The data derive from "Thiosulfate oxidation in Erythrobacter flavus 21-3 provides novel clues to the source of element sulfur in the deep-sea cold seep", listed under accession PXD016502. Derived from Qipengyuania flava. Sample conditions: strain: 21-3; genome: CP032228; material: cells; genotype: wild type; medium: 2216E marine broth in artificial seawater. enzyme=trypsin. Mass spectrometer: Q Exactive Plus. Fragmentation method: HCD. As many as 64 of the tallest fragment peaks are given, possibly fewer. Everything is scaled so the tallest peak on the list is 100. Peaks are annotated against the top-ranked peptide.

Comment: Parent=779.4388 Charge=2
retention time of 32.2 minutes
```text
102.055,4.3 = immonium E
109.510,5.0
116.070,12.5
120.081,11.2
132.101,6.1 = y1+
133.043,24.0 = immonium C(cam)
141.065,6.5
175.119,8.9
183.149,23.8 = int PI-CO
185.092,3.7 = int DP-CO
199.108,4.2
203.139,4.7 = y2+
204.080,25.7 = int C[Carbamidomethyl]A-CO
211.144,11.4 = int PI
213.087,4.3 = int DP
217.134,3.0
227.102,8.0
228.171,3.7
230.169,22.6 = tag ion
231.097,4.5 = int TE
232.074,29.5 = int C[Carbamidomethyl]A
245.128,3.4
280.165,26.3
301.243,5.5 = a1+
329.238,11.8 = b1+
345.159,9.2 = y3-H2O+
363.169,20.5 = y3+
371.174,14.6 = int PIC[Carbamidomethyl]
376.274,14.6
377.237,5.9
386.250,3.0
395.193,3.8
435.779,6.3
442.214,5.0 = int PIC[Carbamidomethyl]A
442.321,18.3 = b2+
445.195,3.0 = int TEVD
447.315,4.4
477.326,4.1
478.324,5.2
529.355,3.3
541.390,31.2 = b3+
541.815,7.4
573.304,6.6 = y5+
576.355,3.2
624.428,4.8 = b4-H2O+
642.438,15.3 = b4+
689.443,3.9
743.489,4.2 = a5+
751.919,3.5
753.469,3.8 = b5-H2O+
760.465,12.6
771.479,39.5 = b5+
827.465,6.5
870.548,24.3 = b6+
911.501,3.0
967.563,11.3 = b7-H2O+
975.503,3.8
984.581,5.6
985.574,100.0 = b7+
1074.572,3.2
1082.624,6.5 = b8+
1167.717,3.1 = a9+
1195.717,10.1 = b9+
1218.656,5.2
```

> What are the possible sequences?
[TMT6plex]-VLVTEVDPIC[Carbamidomethyl]AL
Conf.: 99%

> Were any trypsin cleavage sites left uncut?
It has none.

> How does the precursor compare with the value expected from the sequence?
Expected m/z 779.4416; deviation -3.6 ppm.

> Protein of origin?
Adenosylhomocysteinase (ahcY, A0A3T1CI83), residues 277 to 288.